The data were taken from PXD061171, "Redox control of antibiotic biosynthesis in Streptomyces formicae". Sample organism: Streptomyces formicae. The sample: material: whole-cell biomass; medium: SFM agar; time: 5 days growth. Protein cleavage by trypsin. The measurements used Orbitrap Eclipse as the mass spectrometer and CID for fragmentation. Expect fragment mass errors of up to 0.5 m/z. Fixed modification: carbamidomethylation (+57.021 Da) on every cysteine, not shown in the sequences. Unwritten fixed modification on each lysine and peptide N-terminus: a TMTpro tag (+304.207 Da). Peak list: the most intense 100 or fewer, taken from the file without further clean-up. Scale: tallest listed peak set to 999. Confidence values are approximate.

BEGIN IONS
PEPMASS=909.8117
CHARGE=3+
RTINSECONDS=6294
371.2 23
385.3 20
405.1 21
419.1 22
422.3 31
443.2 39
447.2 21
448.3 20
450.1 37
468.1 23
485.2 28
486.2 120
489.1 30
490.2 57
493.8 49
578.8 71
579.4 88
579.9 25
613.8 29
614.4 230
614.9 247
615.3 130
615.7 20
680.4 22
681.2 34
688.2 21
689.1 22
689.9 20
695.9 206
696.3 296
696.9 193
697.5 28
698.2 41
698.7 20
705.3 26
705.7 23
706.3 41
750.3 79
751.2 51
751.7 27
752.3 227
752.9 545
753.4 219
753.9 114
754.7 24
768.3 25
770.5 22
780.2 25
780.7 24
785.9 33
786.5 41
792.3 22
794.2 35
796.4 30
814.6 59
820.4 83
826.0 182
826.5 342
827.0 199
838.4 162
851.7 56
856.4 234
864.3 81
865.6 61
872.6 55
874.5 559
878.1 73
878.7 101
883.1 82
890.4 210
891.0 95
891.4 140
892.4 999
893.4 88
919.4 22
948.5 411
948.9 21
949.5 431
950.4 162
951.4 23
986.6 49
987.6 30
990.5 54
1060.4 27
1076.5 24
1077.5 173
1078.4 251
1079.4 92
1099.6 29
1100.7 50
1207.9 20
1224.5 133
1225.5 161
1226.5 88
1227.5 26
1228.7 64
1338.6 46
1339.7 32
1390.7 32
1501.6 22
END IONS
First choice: ATEVPAILGAYLFEPTPYADER, 90%
PTMs: only the fixed ones | Theoretical neutral mass: 2726.4128 Da | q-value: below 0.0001 | Species: Streptomyces formicae | Measured neutral mass: 2726.413 Da
Matched peaks:
| m/z | ion |
|---|---|
| 419.1 | y3 |
| 490.2 | y4 |
| 750.3 | y6 |
| 948.5 | y8 |
| 1077.5 | y9 |
| 1224.5 | y10 |
| 786.5 | y13^2 |
| 705.3 | b4 |
| 986.6 | b7 |
| 1099.6 | b8 |
| 614.4 | b10^2 |
| 1390.7 | b11 |
| 696.3 | b11^2 |
| 752.9 | b12^2 |
| 826.0 | b13^2 |
| 890.4 | b14^2 |
| 987.6 | b7 iso1 |